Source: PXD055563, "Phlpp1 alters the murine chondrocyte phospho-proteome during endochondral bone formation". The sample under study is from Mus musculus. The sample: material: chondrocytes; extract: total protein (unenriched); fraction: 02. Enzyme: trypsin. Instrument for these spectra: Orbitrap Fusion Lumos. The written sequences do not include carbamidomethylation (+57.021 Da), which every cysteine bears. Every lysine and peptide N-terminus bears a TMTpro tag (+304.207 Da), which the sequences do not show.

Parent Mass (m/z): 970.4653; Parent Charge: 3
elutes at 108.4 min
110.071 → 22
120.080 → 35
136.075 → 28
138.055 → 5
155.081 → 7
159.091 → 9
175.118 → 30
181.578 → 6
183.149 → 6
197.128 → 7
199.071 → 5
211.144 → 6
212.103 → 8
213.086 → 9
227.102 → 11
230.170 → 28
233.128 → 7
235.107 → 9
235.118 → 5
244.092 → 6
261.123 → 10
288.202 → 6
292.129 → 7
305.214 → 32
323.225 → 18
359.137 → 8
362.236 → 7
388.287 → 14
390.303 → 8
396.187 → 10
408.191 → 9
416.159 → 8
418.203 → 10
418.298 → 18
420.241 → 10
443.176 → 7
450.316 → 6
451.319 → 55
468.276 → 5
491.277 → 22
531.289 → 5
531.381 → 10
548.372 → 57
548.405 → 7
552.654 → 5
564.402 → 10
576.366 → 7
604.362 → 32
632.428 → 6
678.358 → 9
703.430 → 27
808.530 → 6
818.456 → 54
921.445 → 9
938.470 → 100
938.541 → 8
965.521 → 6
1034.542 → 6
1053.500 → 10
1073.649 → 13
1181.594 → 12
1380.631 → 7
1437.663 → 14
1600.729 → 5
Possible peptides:
#1 DALVDFSEQYGPETDPYFIQDR (confidence 99%)
PTMs: only the fixed ones
Molecular formula: C125[13C]7H190N28[15N]2O44
Monoisotopic mass: 2908.3728 Da
Error: +0.4 ppm
Matched intensity: 58%
Backbone bonds with an ion: 16 of 21
Protein: Latent-transforming growth factor beta-binding protein 1 (Ltbp1, Q8CG19)
Position in protein: 1582-1603
Measured neutral mass: 2908.374 Da
Peak assignments: immonium F = 120.080; immonium Y = 136.075; internal-GP = 155.081; y1 = 175.118; internal-DP = 213.086; internal-PE = 227.102; internal-PY-CO = 233.128; internal-FS = 235.107; internal-QD = 244.092; internal-PY = 261.123; internal-QY = 292.129; whole tag = 305.214; internal-PYF = 408.191; y3 = 418.203; b1 = 420.241; internal-PETD = 443.176; b2 = 491.277; y4 = 531.289; a3 = 576.366; b3 = 604.362; y5 = 678.358; b4 = 703.430; b5 = 818.456; y7-NH3 = 921.445; y7 = 938.470; b6 = 965.521; b7-H2O = 1034.542; y8 = 1053.500; b8 = 1181.594; y11 = 1380.631; y12 = 1437.663; y13 = 1600.729